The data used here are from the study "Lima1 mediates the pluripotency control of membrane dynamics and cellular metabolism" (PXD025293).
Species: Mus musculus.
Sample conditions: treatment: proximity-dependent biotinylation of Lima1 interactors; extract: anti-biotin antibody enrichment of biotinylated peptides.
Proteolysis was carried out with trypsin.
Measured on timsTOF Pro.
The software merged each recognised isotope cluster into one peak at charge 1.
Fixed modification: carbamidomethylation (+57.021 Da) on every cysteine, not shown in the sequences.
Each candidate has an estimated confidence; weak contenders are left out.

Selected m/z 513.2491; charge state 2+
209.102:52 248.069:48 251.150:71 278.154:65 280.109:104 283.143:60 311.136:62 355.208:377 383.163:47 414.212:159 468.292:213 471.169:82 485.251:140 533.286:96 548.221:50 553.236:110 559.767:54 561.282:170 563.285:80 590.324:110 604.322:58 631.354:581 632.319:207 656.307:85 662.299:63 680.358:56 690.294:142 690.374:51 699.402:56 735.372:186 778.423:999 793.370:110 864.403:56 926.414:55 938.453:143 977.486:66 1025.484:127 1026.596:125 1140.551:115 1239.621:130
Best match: SCFYIHAK, very high
Error: +3.5 ppm | Intensity explained: 59% | From protein: Probable ATP-dependent RNA helicase DDX6 (Ddx6, P54823) | Position in protein: 360-367 | Protein's organism: Mus musculus | Neutral mass: 1024.484 Da | Cleavage: one end was not made by the enzyme | Order not shown by the fragments: H6-K8
Peak labels:
internal-HA	209.102
b2	248.069
internal-IH	251.150
internal-FY-CO	283.143
internal-FY	311.136
y3	355.208
internal-YIH	414.212
y4	468.292
internal-CFY	471.169
internal-YIHA	485.251
internal-FYIH	561.282
y5	631.354
y6	778.423
y7	938.453
prec	1025.484